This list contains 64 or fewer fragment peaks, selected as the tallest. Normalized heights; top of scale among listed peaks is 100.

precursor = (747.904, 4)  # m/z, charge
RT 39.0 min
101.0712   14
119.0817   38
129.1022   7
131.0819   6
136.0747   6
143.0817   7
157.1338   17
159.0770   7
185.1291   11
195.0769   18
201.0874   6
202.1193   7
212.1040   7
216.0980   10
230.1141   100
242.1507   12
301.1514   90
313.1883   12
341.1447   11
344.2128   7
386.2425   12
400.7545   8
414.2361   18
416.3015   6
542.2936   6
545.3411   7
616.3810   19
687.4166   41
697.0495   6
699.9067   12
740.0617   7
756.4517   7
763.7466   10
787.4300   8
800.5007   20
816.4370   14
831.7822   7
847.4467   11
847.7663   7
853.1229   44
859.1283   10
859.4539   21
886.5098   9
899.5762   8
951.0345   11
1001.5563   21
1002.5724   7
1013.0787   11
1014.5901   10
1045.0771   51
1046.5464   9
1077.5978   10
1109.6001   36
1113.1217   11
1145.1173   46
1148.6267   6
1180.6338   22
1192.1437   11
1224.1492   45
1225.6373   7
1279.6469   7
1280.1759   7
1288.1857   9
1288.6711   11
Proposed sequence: TQAIQSAAESTEM[Oxidation]LLRIDDVIAAEKLR - 0.99
Elemental formula: C126H218N36O45S | Theoretical neutral mass: 2987.5598 Da | Explained intensity: 80% | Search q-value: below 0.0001 | Neutral mass: 2987.587 Da
Fragment assignments: 101.0712 (immonium Q), 131.0819 (internal SA-CO), 143.0817 (internal AA), 157.1338 (internal AI-CO), 159.0770 (internal SA), 185.1291 (internal AI), 201.0874 (internal AE), 202.1193 (a2), 212.1040 (b2-H2O), 216.0980 (internal QS), 230.1141 (b2), 242.1507 (internal IQ), 301.1514 (b3), 313.1883 (internal QAI), 344.2128 (y6^2), 386.2425 (a4), 400.7545 (y7^2), 414.2361 (b4), 416.3015 (y3), 542.2936 (b5), 545.3411 (y4), 616.3810 (y5), 687.4166 (y6), 697.0495 (y18^3), 699.9067 (y12^2), 740.0617 (y19^3), 756.4517 (y13^2), 763.7466 (y20^3), 787.4300 (y21^3), 800.5007 (y7), 816.4370 (y22^3), 859.1283 (y23^3), 886.5098 (y15^2), 899.5762 (y8), 951.0345 (y16^2), 1001.5563 (y17^2), 1013.0787 (y18-CH4SO^2), 1014.5901 (y9), 1045.0771 (y18^2), 1077.5978 (y19-CH4SO^2), 1109.6001 (y19^2), 1113.1217 (y20-CH4SO^2), 1145.1173 (y20^2), 1148.6267 (y21-CH4SO^2), 1180.6338 (y21^2), 1192.1437 (y22-CH4SO^2), 1224.1492 (y22^2), 1279.6469 (y23-NH3^2), 1288.1857 (y23^2)

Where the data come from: The study's record names Nitratidesulfovibrio vulgaris str. Hildenborough and Methanococcus maripaludis S2. Conditions of this sample: treatment: monoculture; material: whole cells; medium: CCMA medium, anaerobic, 37 °C; time: stationary phase. Digested with trypsin. MS instrument: Orbitrap Exploris 480 | fragmentation: HCD.